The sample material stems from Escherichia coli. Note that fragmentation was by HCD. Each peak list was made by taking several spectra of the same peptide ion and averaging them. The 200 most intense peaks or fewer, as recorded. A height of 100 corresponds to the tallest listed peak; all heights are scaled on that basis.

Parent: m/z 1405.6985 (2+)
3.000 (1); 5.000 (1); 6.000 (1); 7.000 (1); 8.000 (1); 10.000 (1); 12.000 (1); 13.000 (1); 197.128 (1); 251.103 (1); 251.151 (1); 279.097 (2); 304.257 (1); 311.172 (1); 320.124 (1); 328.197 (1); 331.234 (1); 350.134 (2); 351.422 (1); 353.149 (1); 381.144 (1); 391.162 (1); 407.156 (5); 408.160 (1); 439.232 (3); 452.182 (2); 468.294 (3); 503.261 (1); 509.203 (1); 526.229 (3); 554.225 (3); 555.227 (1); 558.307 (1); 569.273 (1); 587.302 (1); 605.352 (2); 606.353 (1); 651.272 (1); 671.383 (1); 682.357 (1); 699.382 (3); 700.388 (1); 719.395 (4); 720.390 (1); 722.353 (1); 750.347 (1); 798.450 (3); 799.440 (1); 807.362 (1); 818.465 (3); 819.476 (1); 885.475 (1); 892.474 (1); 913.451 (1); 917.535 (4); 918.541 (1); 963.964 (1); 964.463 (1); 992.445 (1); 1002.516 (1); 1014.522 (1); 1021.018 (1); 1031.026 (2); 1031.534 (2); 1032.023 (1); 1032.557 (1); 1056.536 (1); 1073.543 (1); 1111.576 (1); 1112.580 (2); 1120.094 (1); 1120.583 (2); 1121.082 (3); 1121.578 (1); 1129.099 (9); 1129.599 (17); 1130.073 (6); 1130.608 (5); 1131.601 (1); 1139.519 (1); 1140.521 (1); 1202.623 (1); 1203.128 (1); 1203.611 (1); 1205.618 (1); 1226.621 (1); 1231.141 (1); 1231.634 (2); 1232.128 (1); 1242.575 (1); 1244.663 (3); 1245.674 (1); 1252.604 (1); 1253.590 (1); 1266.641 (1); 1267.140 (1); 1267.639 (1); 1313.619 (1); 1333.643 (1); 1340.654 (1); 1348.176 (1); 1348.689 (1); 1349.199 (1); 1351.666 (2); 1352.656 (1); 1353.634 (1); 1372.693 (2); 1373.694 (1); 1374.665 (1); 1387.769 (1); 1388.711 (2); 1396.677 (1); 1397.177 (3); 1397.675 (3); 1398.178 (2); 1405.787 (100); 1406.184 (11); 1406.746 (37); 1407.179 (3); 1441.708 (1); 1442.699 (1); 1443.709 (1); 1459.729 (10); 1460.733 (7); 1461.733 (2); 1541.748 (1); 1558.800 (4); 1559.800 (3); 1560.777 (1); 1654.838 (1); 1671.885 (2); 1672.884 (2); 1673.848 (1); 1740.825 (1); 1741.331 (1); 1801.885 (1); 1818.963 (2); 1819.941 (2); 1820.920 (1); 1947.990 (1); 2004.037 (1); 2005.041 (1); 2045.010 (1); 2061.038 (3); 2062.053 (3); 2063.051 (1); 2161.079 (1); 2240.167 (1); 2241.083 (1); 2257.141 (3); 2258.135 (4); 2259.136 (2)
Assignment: DYAGFPVGGQFLVSENPDVVNHHLAK
Confidence: 99%
Also possible: none in contention
Chemical formula: C128H188N34O38
Theoretical neutral mass: 2809.3824 Da
Explained intensity: 48%
Backbone bonds with an ion: 21 of 25
Source protein: Malate:quinone oxidoreductase (mqo, P33940)
Organism: Escherichia coli
Order not shown by the fragments: G9-Q10, E15-N16, L24-K26
Assigned peaks:
197.128	internal-PV
251.103	a2
251.151	internal-HL
279.097	b2
311.172	internal-PVGG
331.234	y3
350.134	b3
407.156	b4
408.160	b4 M+1
439.232	internal-PVGGQ
468.294	y4
526.229	a5
554.225	b5
555.227	b5 M+1
605.352	y5
606.353	y5 M+1
651.272	b6
719.395	y6
720.390	y6 M+1
722.353	a7
750.347	b7
807.362	b8
818.465	y7
819.476	y7 M+1
917.535	y8
918.541	y8 M+1
964.463	a10
992.445	b10
1002.516	y18 2+
1031.026	y19 2+
1031.534	y19 2+ M+1
1032.023	y19 2+ M+2
1032.557	y9
1112.580	y10-NH3
1120.094	y21-H2O 2+
1120.583	y21-NH3 2+
1121.082	y21-NH3 2+ M+1
1121.578	y21-NH3 2+ M+2
1129.099	y21 2+
1129.599	y10
1130.608	y10 M+1
1131.601	y10 M+2
1139.519	b11
1140.521	b11 M+1
1202.623	y22 2+
1203.128	y22 2+ M+1
1203.611	y22 2+ M+2
1226.621	y11-NH3
1231.141	y23 2+
1231.634	y23 2+ M+1
1232.128	y23 2+ M+2
1252.604	b12
1253.590	b12 M+1
1266.641	y24 2+
1267.140	y24 2+ M+1
1267.639	y24 2+ M+2
1333.643	b13-H2O
1348.176	y25 2+
1348.689	y25 2+ M+1
1349.199	y25 2+ M+2
1351.666	b13
1352.656	b13 M+1
1372.693	y12
1373.694	y12 M+1
1396.677	p-H2O 2+
1397.177	p-NH3 2+
1397.675	p-NH3 2+ M+1
1398.178	p-NH3 2+ M+2
1441.708	y13-H2O
1442.699	y13-NH3
1443.709	y13-NH3 M+1
1459.729	y13
1460.733	y13 M+1
1461.733	y13 M+2
1541.748	y14-NH3
1558.800	y14
1559.800	y14 M+1
1654.838	y15-NH3
1671.885	y15
1672.884	y15 M+1
1818.963	y16
1819.941	y16 M+1
1820.920	y16 M+2
2004.037	y18
2005.041	y18 M+1
2061.038	y19
2062.053	y19 M+1
2063.051	y19 M+2
2240.167	y21-NH3
2257.141	y21
2258.135	y21 M+1
2259.136	y21 M+2